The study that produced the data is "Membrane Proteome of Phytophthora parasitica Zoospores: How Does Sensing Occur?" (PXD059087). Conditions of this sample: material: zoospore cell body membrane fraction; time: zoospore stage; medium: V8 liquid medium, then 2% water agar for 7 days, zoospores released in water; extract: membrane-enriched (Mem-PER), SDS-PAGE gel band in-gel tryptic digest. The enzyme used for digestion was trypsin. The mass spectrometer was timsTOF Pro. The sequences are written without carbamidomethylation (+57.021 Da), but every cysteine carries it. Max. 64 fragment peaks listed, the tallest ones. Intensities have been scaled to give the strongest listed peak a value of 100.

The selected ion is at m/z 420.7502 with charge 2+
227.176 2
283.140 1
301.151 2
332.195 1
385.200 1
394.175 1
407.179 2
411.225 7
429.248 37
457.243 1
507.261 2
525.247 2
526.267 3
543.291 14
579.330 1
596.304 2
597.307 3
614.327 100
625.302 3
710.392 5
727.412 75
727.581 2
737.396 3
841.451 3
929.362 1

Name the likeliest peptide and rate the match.
* ILANPGAGK (prob. 85%)
* LLANPGAGK (prob. 10%)
These differ only by I and L, which have the same mass.

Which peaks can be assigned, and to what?
* 227.18 = b2
* 283.14 = ANP internal
* 332.20 = y4
* 429.25 = y5
* 526.27 = y6-NH3
* 543.29 = y6
* 597.31 = y7-NH3
* 614.33 = y7
* 710.39 = y8-NH3
* 727.41 = y8

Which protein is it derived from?
ATP-binding Cassette (ABC) Superfamily (AM587_10006933, A0A0W8CEX8), residues 146 to 154 (shared; other genes: 26).

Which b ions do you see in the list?
b2.

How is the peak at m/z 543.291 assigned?
m/z 543.291 is labelled y6, which refers to the last 6 residues (NPGAGK), charge 1+.

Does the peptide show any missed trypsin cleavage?
None present.